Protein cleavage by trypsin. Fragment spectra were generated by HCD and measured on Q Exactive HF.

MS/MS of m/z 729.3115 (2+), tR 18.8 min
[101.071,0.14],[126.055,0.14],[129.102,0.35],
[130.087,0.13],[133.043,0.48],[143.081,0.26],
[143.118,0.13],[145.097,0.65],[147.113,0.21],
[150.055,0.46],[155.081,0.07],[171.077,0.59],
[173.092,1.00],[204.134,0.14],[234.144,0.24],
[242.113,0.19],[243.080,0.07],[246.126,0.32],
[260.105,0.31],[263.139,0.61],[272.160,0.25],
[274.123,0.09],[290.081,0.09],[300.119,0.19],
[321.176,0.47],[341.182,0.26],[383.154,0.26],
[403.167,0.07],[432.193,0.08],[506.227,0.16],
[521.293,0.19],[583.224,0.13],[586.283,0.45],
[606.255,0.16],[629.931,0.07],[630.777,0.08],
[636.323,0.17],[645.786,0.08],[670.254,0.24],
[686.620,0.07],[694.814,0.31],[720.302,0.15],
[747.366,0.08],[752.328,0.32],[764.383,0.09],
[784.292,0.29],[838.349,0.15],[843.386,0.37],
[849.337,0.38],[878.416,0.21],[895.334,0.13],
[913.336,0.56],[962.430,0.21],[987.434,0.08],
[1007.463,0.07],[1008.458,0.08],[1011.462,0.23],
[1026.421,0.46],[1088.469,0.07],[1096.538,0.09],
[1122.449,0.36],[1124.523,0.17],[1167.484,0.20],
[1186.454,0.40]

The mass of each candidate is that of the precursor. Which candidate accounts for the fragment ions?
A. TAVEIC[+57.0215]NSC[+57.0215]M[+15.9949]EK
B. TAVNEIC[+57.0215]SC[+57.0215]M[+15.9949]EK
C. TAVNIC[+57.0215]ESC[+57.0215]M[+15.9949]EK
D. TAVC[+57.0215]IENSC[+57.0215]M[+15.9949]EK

TAVC[+57.0215]IENSC[+57.0215]M[+15.9949]EK (D). b and y ions matched: 7 for A, 6 for B, 6 for C and 10 for D.

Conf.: probable
Labelled peaks:
129.102 → y1-H2O
130.087 → y1-NH3
133.043 → immonium C(cam)
145.097 → a2
147.113 → y1
155.081 → b2-H2O
173.092 → b2
272.160 → b3
403.167 → C[+57.0215]IE internal
432.193 → b4
583.224 → y4
606.255 → y5-CH4SO
670.254 → y5
720.302 → prec-H2O^2
784.292 → y6
849.337 → y7-CH4SO
895.334 → y7-H2O
913.336 → y7
962.430 → y8-CH4SO
1026.421 → y8
1122.449 → y9-CH4SO
1186.454 → y9